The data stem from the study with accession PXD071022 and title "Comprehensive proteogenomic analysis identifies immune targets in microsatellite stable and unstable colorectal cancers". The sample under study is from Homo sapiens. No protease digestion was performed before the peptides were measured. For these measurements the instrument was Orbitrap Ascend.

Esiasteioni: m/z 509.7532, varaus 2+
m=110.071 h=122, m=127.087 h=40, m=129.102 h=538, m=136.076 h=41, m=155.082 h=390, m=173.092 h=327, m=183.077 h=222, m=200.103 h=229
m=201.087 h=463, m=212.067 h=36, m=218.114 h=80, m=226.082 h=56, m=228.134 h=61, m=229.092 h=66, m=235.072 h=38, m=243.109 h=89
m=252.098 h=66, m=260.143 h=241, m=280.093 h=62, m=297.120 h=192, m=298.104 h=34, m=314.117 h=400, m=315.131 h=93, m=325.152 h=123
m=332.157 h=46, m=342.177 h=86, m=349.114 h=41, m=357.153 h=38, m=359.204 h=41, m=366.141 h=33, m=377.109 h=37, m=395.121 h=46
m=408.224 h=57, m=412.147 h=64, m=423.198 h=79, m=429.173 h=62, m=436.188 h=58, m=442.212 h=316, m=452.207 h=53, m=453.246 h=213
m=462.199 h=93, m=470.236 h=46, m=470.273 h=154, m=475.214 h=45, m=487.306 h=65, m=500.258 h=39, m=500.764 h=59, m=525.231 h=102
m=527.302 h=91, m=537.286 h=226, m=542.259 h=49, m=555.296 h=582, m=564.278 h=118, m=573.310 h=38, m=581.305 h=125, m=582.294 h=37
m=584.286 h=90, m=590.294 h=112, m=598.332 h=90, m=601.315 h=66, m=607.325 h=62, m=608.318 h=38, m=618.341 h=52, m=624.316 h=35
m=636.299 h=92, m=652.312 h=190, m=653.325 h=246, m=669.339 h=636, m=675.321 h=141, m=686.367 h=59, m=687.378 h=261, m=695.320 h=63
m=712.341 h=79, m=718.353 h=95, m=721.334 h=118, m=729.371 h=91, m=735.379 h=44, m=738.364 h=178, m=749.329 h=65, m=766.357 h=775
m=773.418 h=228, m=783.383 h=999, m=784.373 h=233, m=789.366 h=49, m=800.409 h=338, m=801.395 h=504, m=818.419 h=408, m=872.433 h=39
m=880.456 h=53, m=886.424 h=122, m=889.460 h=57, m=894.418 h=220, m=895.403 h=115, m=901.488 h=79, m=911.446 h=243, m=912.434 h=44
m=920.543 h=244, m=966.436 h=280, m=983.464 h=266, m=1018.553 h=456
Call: EAMKLNNQA (prob. 99%)
Matched intensity: 42%
From protein: Optineurin (OPTN, Q96CV9)
Protein positions: 56-64
Labelled peaks: 173.09 a2 | 183.08 b2-H2O | 200.10 y2-H2O | 201.09 b2 | 218.11 y2 | 314.12 b3-H2O | 315.13 y3-NH3 | 332.16 y3 | 342.18 internal-LNN | 357.15 internal-NNQ | 429.17 y4-NH3 | 442.21 b4-H2O | 470.24 internal-LNNQ | 470.27 internal-KLNN | 542.26 y5-NH3 | 555.30 b5-H2O | 573.31 b5 | 669.34 b6-H2O | 687.38 y6 | 783.38 b7-H2O | 784.37 b7-NH3 | 801.40 b7 | 818.42 y7 | 872.43 y8-NH3 | 889.46 y8 | 911.45 b8-H2O | 912.43 b8-NH3